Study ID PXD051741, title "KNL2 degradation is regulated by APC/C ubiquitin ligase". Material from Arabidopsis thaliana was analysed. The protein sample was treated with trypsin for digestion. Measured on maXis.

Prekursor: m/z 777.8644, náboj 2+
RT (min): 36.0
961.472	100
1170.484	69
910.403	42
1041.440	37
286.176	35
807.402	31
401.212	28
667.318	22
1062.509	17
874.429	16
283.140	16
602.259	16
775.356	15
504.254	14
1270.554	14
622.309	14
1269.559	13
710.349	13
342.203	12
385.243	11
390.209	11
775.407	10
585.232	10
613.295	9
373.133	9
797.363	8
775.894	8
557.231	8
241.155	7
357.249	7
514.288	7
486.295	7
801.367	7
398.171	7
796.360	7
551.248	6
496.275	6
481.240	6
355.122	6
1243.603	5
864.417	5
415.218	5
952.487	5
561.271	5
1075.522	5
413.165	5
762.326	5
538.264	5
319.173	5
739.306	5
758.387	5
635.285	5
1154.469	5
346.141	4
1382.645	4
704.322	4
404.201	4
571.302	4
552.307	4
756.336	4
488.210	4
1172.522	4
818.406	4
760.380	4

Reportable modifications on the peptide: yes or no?
None.

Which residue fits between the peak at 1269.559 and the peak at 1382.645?
A gap of 113.086 fits leucine or isoleucine (L/I), residue mass 113.084.

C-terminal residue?
R = arginine.

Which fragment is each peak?
y3 +SGR (319.173); y4 +A (390.209); y5 +N (504.254); y6 +Y (667.318); y7 +E (796.360); y8 +N (910.403); y9 +M (1041.440); y10 +E (1170.484); y11 +V (1269.559); y11(2+) (635.285); y12 +L (1382.645); b3 +TAL (286.176); b4 +V (385.243); b5 +E (514.288); b5-H2O (496.275); a4 (357.249); a5 (486.295); int LVE (342.203); y11 13C (1270.554)

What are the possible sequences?
TALVEMNEYNASGR
Estimated probability: 99%

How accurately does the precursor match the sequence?
The calculated m/z is 777.8645, so the error is -0.1 ppm.

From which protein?
Factor of DNA methylation 1 (FDM1, Q9S9P3), residues 585 to 598; number of other genes with the same peptide: 1.

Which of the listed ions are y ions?
y3, y4, y5, y6, y7, y8, y9, y10, y11 and y12.